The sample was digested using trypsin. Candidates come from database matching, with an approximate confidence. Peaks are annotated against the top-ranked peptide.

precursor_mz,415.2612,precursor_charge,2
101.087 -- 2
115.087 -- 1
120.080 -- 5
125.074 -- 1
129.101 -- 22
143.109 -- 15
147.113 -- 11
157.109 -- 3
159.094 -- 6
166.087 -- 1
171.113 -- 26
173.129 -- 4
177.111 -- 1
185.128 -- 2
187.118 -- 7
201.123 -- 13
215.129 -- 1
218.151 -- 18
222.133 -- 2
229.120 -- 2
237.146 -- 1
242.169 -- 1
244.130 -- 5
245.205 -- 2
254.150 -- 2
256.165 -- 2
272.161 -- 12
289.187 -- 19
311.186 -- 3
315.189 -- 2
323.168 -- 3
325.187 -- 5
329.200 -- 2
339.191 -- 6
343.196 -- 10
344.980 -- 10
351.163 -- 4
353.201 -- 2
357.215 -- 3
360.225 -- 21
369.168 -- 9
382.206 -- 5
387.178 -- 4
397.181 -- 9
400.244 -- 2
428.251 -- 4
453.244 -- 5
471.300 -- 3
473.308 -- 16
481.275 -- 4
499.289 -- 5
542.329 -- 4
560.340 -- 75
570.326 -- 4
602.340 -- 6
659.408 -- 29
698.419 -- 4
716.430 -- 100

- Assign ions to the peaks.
  147.113: y1
218.151: y2
289.187: y3
360.225: y4
473.308: y5
560.340: y6
659.408: y7
716.430: y8
171.113: b2
357.215: b4
129.101: y1-H2O
201.123: y2-NH3
272.161: y3-NH3
343.196: y4-NH3
542.329: y6-H2O
698.419: y8-H2O
185.128: int LA
244.130: int GVS
256.165: int LAA

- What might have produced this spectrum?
  LGVSLAAAK (prob. 99%)

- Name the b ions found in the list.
  b2 and b4.

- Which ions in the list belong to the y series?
  y1, y2, y3, y4, y5, y6, y7 and y8.

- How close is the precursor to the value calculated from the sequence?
  Error in ppm: +1.1 (calculated m/z 415.2607).